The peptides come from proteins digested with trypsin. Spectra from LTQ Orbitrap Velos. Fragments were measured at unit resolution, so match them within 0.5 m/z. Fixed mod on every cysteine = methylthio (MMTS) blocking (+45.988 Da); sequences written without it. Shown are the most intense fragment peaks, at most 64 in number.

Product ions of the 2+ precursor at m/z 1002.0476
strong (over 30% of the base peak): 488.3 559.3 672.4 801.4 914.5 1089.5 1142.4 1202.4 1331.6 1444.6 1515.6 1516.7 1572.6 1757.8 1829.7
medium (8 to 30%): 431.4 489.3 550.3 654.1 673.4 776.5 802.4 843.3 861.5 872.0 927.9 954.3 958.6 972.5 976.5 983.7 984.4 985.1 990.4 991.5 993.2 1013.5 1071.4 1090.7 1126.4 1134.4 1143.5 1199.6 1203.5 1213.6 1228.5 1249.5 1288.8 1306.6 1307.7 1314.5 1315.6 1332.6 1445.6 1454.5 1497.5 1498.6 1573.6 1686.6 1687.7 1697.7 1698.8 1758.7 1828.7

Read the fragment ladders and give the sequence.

The precursor appears at m/z 1002.0476 with charge 2+; its neutral mass is 2002.081 Da.

Stepping through the y ions from the C-terminus, beginning from water plus a proton (19.018):
y? 488.3: +469.3 = a gap of unknown composition
y? 559.3: +71.0 = A
y? 672.4: +113.1 = L/I
y? 801.4: +129.0 = E
y? 914.5: +113.1 = L/I
y? 1013.5: +99.0 = V
y? 1142.4: +128.9 = E
y? 1213.6: +71.2 = A
y? 1314.5: +100.9 = T
Final y -> MH+: 688.6 = a gap of unknown composition

b-ion ladder, read starting at the N-terminus, from a single proton (1.007):
b? 861.5: +860.5 = a gap of unknown composition
b? 990.4: +128.9 = E
b? 1089.5: +99.1 = V
b? 1202.4: +112.9 = L/I
b? 1331.6: +129.2 = E
b? 1444.6: +113.0 = L/I
b? 1515.6: +71.0 = A
b? 1572.6: +57.0 = G
b? 1686.6: +114.0 = N
b? 1757.8: +71.2 = A
b? 1828.7: +70.9 = A
Whole peptide (MH+, less water) minus the last b ion: 156.4 = R

So far the sequence reads <688.6>TAEVLELAGNAAR, with masses in place of the unread parts. L stands for leucine or isoleucine, which have the same mass.

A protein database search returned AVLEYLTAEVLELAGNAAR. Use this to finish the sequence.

The gap of 688.6 is AVLEYL, calculated 688.380.
Calculated mass 2002.074 Da; observed 2002.081 Da.

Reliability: confident, 99%
Fragment ions:
- y5, 488.3
- y6, 559.3
- y7, 672.4
- y8, 801.4
- y9, 914.5
- y10, 1013.5
- y11, 1142.4
- y12, 1213.6
- y13, 1314.5
- b8, 861.5
- b9, 990.4
- b10, 1089.5
- b11, 1202.4
- b12, 1331.6
- b13, 1444.6
- b14, 1515.6
- b15, 1572.6
- b16, 1686.6
- b17, 1757.8
- b18, 1828.7
- b8-H2O, 843.3
- b9-H2O, 972.5
- b10-H2O, 1071.4
- prec-H2O(2+), 993.2
- y5 13C, 489.3
- y7 13C, 673.4
- y8 13C, 802.4
- y11 13C, 1143.5
- b11 13C, 1203.5
- y13 13C, 1315.6
- b12 13C, 1332.6
- b13 13C, 1445.6
- b14 13C, 1516.7
- b15 13C, 1573.6
- b17 13C, 1758.7
- b18 13C, 1829.7